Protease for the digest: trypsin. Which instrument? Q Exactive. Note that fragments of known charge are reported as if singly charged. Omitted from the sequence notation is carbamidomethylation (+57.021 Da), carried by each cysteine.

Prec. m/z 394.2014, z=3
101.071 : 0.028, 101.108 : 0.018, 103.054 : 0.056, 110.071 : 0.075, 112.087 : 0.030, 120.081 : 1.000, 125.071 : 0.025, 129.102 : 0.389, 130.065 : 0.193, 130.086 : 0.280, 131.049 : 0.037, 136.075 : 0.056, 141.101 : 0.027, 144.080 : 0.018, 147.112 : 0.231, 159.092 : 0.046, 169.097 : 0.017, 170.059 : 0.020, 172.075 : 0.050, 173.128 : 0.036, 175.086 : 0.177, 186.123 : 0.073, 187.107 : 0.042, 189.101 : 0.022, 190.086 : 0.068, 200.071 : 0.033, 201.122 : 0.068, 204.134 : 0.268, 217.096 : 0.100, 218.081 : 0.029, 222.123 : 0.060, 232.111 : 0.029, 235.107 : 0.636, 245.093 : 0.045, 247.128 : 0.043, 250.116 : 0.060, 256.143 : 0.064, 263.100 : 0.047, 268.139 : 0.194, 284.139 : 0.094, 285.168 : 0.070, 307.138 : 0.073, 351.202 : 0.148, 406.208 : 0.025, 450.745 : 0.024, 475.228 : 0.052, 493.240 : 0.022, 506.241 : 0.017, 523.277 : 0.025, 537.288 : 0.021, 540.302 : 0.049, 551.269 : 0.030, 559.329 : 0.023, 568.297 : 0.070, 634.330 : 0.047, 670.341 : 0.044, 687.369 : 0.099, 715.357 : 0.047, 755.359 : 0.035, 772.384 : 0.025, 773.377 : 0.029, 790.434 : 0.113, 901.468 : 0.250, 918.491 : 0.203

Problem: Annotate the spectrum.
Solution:
147.112  y1
204.134  y2
351.202  y3
634.330  y5
790.434  y6
918.491  y7
263.100  b2
129.102  y1-H2O
130.086  y1-NH3
186.123  y2-H2O
187.107  y2-NH3
901.468  y7-NH3
245.093  b2-H2O
235.107  a2
256.143  internal-PW-CO
284.139  internal-PW
285.168  internal-QR
568.297  internal-QRPW
101.071  Q immonium
101.108  K immonium
112.087  R-NH3 immonium
120.081  F immonium
159.092  W immonium

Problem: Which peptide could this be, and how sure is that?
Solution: DFQRPWFGK
Estimated probability: 0.99